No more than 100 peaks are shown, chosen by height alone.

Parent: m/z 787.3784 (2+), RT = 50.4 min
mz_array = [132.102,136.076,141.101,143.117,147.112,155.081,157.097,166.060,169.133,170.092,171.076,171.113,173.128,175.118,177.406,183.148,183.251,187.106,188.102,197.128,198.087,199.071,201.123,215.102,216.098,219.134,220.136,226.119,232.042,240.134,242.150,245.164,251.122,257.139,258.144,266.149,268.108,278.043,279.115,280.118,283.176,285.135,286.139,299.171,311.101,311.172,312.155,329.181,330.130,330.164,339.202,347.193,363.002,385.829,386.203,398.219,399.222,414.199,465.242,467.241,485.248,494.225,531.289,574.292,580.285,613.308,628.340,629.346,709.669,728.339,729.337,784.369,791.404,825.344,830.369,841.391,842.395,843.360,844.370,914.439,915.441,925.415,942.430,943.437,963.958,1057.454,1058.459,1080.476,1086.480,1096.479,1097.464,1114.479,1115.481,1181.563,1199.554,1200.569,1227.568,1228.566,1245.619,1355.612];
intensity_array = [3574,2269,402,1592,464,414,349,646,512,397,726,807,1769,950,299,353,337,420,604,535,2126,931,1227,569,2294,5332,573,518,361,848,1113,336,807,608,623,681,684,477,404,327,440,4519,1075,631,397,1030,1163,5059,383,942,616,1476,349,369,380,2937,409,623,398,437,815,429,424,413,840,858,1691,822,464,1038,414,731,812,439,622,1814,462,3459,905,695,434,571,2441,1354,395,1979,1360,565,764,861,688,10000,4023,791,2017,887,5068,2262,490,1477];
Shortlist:
* FHLSQDDVDGIQSL	99%
PTMs: none | Calculated mass: 1572.7420 Da | Precursor error: +0.2 ppm | Explained intensity: 67% | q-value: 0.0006 | Species: Mus musculus | Neutral mass: 1572.742 Da
Explained peaks: {"132.10": "y1", "143.12": "internal-GI-CO", "171.11": "internal-GI", "187.11": "internal-DV-CO", "188.10": "internal-SQ-CO", "198.09": "internal-SQ-H2O", "201.12": "y2-H2O", "215.10": "internal-DV", "216.10": "internal-SQ", "219.13": "y2", "220.14": "y2 isotope", "242.15": "internal-IQ", "257.14": "a2", "285.14": "b2", "286.14": "internal-DGI", "299.17": "internal-GIQ", "329.18": "y3-H2O", "330.13": "internal-DDV", "330.16": "y3-NH3", "347.19": "y3", "386.20": "internal-GIQS", "398.22": "b3", "399.22": "b3 isotope", "414.20": "internal-DGIQ", "467.24": "b4-H2O", "485.25": "b4", "613.31": "b5", "728.34": "b6", "729.34": "b6 isotope", "825.34": "b7-H2O", "843.36": "b7", "844.37": "b7 isotope", "914.44": "a8", "915.44": "a8 isotope", "942.43": "b8", "943.44": "b8 isotope", "1057.45": "b9", "1058.46": "b9 isotope", "1086.48": "a10", "1114.48": "b10", "1115.48": "b10 isotope", "1227.57": "b11", "1228.57": "b11 isotope", "1355.61": "b12"}

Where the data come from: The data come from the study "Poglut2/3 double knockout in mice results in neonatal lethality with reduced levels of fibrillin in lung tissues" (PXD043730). Organism: Mus musculus. Peptides were produced with trypsin as the protease. Peptides were fragmented with HCD and the spectra were recorded on Q Exactive.